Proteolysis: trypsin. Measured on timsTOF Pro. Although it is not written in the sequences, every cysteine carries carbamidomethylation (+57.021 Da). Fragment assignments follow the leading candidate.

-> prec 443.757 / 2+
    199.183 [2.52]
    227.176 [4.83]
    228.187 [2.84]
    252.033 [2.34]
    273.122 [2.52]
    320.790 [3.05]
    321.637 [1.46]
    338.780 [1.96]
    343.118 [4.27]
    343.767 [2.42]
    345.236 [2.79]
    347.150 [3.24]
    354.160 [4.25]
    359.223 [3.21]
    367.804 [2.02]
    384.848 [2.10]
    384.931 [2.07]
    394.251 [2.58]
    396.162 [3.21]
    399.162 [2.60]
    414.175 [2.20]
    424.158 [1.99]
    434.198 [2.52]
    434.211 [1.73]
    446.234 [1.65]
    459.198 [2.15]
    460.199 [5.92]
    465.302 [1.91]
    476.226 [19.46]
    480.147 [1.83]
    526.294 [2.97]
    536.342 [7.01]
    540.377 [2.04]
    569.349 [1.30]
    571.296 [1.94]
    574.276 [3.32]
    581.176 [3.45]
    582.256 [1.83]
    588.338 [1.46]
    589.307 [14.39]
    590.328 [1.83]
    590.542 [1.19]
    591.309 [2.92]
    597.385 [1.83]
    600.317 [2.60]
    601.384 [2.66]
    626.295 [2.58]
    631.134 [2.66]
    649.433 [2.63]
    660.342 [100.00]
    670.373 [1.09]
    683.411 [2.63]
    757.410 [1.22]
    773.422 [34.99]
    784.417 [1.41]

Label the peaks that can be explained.
660.342 -> y5, 773.422 -> y6, 476.226 -> y3, 589.307 -> y4, 227.176 -> b2, 199.183 -> a2, 273.122 -> y2-NH3, 459.198 -> y3-NH3, 571.296 -> y4-H2O, 597.385 -> b5

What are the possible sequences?
#1 ILALWDR	99%

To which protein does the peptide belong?
NLR family pyrin domain containing 13 (NLRP13, G3MYV6), residues 136 to 142.